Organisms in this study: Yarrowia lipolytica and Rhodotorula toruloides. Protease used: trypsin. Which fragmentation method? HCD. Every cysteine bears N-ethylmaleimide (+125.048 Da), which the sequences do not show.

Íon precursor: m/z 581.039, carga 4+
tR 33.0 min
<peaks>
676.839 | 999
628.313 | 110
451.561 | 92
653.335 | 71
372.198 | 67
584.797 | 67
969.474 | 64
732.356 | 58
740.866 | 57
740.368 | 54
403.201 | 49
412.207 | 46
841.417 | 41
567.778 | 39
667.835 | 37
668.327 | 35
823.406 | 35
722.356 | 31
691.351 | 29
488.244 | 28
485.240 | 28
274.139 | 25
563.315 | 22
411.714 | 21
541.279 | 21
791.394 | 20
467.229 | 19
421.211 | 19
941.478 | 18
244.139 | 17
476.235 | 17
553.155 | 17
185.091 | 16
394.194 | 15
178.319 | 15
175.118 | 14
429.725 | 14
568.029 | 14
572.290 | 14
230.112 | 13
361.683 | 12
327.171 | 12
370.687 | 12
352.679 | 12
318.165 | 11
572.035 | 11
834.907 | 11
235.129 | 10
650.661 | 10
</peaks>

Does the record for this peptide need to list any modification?
Negative.

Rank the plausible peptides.
SRQPPSSTQPSSSFRPGSFQR, almost certain, 99%

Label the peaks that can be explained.
y1 at 175.118, y6 at 691.351, y9++ at 541.279, y10++ at 584.797, y11++ at 628.313, y12++ at 676.839, y12+++ at 451.561, y13++ at 740.866, y14++ at 791.394, y15++ at 834.907, y18++++ at 488.244, b2 at 244.139, b3 at 372.198, b4++ at 235.129, b6 at 653.335, b6++ at 327.171, b7 at 740.368, b7++ at 370.687, b8 at 841.417, b8++ at 421.211, b9 at 969.474, b9++ at 485.240, y12-H2O++ at 667.835, y12-NH3++ at 668.327, y13-NH3++ at 732.356, b6-H2O++ at 318.165, b7-H2O at 722.356, b7-H2O++ at 361.683, b8-H2O at 823.406, b8-H2O++ at 412.207, b9-H2O++ at 476.235, a9 at 941.478, PS internal at 185.091, TQ internal at 230.112